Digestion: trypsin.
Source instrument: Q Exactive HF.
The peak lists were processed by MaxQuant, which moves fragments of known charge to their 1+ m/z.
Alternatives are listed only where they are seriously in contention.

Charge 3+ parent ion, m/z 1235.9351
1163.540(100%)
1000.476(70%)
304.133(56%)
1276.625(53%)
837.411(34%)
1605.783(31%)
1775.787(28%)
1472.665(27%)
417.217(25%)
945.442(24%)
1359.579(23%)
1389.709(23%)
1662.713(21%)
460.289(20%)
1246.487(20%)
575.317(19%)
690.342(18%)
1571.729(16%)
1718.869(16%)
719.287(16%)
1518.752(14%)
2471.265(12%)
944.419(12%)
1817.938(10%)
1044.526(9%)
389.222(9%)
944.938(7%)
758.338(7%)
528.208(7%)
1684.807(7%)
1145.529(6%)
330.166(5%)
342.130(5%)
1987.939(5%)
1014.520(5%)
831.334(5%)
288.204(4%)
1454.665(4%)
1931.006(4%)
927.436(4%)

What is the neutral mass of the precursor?
Subtract 1.00728 from the m/z and multiply the result by 3: 3704.783 Da.

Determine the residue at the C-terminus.
Arginine, i.e. R.

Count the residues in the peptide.
31 residues.

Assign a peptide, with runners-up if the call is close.
  TMAIPDEWPEETFDLIVLSELLYYFDDATLR (99%)

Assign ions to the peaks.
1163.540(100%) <y9>
1000.476(70%) <y8>
304.133(56%) <b3>
1276.625(53%) <y10>
837.411(34%) <y7>
1605.783(31%) <y13>
1775.787(28%) <b15>
1472.665(27%) <?>
417.217(25%) <b4>
945.442(24%) <?>
1359.579(23%) <?>
1389.709(23%) <y11>
1662.713(21%) <b14>
460.289(20%) <y4>
1246.487(20%) <?>
575.317(19%) <y5>
690.342(18%) <y6>
1571.729(16%) <?>
1718.869(16%) <y14>
719.287(16%) <int PEETFD>
1518.752(14%) <y12>
2471.265(12%) <?>
944.419(12%) <b8>
1817.938(10%) <y15>
1044.526(9%) <?>
389.222(9%) <a4>
944.938(7%) <?>
758.338(7%) <b7>
528.208(7%) <int PDEW>
1684.807(7%) <?>
1145.529(6%) <y9-H2O>
330.166(5%) <int LSE>
342.130(5%) <int PDE>
1987.939(5%) <b17>
1014.520(5%) <?>
831.334(5%) <?>
288.204(4%) <y2>
1454.665(4%) <?>
1931.006(4%) <y16>
927.436(4%) <?>